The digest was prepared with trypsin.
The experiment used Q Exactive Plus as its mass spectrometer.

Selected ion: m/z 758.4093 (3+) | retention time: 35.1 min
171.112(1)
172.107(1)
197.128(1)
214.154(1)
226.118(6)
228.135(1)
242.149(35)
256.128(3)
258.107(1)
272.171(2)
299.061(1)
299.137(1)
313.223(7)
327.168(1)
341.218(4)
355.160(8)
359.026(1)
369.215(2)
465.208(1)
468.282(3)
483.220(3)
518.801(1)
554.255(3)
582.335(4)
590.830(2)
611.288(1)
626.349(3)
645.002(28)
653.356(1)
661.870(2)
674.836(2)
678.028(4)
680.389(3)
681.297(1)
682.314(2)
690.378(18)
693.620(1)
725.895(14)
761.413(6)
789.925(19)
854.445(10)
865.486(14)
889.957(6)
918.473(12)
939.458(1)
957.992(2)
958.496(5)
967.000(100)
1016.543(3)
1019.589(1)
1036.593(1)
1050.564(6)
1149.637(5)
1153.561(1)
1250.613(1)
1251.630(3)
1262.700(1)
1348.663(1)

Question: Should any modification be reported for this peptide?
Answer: No.

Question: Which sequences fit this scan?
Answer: AGIVPGAEGAAGAAGSPGAAALQRPR [99%]

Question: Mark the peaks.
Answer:
* 272.171 = y2
* 1036.593 = y10
* 518.801 = y10 2+
* 590.830 = y12 2+
* 626.349 = y13 2+
* 661.870 = y14 2+
* 690.378 = y15 2+
* 725.895 = y16 2+
* 761.413 = y17 2+
* 789.925 = y18 2+
* 854.445 = y19 2+
* 889.957 = y20 2+
* 918.473 = y21 2+
* 967.000 = y22 2+
* 1016.543 = y23 2+
* 678.028 = y23 3+
* 242.149 = b3
* 341.218 = b4
* 653.356 = y14-NH3 2+
* 957.992 = y22-H2O 2+
* 958.496 = y22-NH3 2+
* 214.154 = a3
* 313.223 = a4
* 171.112 = internal-GI
* 197.128 = internal-VP
* 226.118 = internal-PGA
* 258.107 = internal-GAE
* 355.160 = internal-PGAE
* 483.220 = internal-PGAEGA